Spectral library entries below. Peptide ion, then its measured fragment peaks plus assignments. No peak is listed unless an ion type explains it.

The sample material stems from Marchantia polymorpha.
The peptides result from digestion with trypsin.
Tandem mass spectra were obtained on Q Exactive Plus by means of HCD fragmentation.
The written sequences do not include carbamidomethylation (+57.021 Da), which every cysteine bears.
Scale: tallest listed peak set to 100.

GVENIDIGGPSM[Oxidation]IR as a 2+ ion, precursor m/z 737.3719
102.055   8 [imm E] | 129.102   34 [a2] | 157.097   37 [b2] | 171.112   4 [internal IG] | 175.119   12 [y1] | 185.092   7 [internal PS]
200.139   11 [internal NI-CO] | 216.098   4 [internal EN-CO] | 226.082   10 [internal EN-H2O] | 228.133   10 [internal NI] | 244.093   22 [internal EN] | 286.140   10 [b3]
288.202   6 [y2] | 339.166   7 [internal ENI-H2O] | 343.162   12 [internal VEN] | 357.176   5 [internal ENI] | 383.155   6 [b4-NH3] | 400.181   18 [b4]
472.203   8 [internal ENID] | 485.275   11 [a5] | 496.240   18 [b5-NH3] | 513.265   15 [b5] | 611.266   6 [b6-NH3] | 612.349   11 [y6-CH4SO]
619.325   15 [y5] | 628.292   10 [b6] | 669.366   46 [y7-CH4SO] | 676.342   29 [y6] | 733.364   100 [y7] | 741.371   6 [b7]
782.450   20 [y8-CH4SO] | 846.450   31 [y8] | 897.479   43 [y9-CH4SO] | 961.475   74 [y9] | 1074.562   11 [y10] | 1188.596   12 [y11]
Confidence: 99%